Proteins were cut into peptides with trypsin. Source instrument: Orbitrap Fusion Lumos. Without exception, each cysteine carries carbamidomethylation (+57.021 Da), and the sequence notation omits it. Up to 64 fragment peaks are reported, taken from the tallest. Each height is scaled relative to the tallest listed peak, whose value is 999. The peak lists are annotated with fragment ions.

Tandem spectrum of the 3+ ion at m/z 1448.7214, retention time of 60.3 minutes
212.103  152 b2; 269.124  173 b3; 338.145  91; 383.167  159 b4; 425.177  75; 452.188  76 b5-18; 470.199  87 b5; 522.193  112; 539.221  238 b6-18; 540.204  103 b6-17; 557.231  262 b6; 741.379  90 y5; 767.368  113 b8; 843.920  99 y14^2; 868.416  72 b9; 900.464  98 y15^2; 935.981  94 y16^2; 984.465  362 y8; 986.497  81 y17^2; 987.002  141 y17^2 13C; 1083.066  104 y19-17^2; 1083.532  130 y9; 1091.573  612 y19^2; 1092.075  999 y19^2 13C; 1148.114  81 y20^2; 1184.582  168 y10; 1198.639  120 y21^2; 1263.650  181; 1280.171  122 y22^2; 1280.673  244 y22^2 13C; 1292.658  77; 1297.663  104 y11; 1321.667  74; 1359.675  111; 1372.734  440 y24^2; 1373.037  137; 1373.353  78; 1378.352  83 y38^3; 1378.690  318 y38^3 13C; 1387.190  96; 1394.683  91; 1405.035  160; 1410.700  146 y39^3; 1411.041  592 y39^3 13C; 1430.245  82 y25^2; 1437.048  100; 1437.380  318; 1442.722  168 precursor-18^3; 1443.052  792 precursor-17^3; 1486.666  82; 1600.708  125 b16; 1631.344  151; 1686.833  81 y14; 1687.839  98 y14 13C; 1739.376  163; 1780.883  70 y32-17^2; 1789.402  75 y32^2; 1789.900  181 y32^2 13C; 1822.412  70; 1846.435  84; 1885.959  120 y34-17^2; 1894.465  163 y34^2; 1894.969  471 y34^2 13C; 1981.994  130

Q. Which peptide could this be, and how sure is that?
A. NPGNSSPITSESNTVDGKYTLPLTAINQFLTVGGEWRHDK 99%